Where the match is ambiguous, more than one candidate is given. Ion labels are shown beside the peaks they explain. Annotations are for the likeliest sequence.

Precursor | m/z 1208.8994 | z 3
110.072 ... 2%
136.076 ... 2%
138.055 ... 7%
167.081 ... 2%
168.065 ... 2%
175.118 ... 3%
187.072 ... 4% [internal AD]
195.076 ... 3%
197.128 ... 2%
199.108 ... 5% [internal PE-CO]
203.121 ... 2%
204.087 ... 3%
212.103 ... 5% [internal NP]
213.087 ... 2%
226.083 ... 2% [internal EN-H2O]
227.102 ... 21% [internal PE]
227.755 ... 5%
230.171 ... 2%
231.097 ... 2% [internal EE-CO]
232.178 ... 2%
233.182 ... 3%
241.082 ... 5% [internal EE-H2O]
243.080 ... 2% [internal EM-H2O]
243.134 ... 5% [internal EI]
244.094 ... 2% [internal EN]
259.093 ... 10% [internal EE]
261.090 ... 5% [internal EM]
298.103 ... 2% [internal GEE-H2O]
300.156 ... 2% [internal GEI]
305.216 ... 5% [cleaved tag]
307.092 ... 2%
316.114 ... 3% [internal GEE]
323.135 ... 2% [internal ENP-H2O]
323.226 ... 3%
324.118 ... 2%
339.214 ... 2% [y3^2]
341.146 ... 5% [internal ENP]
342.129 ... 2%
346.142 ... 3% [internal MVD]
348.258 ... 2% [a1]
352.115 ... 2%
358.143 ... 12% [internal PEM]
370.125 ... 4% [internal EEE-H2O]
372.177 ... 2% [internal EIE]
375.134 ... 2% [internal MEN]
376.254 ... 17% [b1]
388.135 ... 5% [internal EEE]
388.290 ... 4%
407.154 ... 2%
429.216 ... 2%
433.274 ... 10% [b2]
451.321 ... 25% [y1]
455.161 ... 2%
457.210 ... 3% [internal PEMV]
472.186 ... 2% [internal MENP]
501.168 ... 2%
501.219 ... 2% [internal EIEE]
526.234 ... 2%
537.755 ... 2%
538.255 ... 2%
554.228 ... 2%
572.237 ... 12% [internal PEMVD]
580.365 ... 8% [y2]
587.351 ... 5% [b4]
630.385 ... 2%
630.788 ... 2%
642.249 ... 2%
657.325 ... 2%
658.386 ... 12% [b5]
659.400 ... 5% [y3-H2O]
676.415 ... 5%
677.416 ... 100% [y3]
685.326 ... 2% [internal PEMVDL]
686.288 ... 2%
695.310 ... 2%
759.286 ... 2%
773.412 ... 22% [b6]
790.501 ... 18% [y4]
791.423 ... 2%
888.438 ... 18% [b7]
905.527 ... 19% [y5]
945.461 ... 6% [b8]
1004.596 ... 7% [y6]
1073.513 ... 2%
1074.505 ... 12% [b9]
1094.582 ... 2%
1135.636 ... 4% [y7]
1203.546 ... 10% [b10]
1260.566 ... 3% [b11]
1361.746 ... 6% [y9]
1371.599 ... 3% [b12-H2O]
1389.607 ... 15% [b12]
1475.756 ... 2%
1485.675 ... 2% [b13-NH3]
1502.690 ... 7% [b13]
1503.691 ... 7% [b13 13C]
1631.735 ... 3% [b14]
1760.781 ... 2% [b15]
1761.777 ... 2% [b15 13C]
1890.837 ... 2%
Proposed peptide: (tmtpro)-AGPGADN(deam)GEEGEIEEEMENPEMVDLPEK(tmtpro)
Certainty: 99%
Molecular formula: C139[13C]14H240N32[15N]4O60S2; Calculated monoisotopic mass: 3623.6628 Da; Bonds covered: 22 of 27; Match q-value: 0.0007; From protein: Metastasis-associated protein MTA1 (MTA1, Q13330); Species: Homo sapiens; Stretches of unproven order: P3-G4, E16-N19, P20-E21

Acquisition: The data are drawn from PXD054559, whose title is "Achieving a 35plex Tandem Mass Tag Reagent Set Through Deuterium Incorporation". Sampled organism(s): Homo sapiens. Recorded for this sample: material: cells. Enzyme used for proteolysis: trypsin. Dissociation method: HCD.